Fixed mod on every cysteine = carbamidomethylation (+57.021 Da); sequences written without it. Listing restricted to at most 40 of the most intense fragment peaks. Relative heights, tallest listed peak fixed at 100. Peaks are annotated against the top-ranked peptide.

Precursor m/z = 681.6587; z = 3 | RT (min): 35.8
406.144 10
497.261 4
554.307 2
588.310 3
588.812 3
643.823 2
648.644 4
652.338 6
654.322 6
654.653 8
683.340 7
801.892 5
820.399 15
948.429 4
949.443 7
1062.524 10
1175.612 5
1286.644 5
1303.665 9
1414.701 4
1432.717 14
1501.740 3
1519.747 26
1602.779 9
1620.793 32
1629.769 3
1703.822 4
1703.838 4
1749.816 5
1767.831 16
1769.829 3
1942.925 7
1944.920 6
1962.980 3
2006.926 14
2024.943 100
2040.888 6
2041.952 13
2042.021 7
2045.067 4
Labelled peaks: 497.261 y4 | 683.340 y5 | 820.399 y6 | 949.443 y7 | 1062.524 y8 | 1175.612 y9 | 588.310 y9²⁺ | 1303.665 y10 | 652.338 y10²⁺ | 1432.717 y11 | 1519.747 y12 | 1620.793 y13 | 1767.831 y14 | 1286.644 y10-NH3 | 643.823 y10-NH3²⁺ | 1414.701 y11-H2O | 1501.740 y12-H2O | 1602.779 y13-H2O | 801.892 y13-H2O²⁺ | 1703.838 y14-CH4SO | 1749.816 y14-H2O | 406.144 b3-NH3 | 588.812 y9²⁺ iso1
Candidate sequences:
#1 QFM[Oxidation]TSEQLLEHWQGHR, very strong
Calculated monoisotopic mass: 2041.9428 Da
Share of listed intensity explained: 51%
Bonds covered: 11 of 15
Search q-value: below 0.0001
Precursor neutral mass: 2041.954 Da

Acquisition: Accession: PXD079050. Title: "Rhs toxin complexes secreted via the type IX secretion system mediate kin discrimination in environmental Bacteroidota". Organism of origin: Chryseobacterium nematophagum. Conditions of this sample: material: culture supernatant (secreted proteins); time: overnight culture; extract: TCA precipitation. The protease here was trypsin. Acquired on timsTOF HT.